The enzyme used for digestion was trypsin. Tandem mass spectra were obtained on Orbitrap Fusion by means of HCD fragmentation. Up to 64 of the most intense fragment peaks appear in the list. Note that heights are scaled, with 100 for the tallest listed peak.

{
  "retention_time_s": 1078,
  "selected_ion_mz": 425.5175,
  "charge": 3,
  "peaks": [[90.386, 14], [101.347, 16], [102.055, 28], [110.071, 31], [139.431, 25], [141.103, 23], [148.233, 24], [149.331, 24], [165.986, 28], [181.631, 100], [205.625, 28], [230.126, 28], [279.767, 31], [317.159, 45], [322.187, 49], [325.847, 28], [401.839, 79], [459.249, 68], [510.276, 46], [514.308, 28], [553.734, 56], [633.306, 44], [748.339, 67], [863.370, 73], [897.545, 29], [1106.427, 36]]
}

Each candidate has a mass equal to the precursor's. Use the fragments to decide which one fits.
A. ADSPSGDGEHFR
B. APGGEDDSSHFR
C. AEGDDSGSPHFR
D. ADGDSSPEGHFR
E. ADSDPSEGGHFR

Candidate B: APGGEDDSSHFR.

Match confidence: 99%
Ions assigned:
immonium E	102.055
immonium H	110.071
a2+	141.103
y3++	230.126
y5++	317.159
y2+	322.187
y11+++	401.839
y3+	459.249
y10++	553.734
y5+	633.306
y6+	748.339
y7+	863.370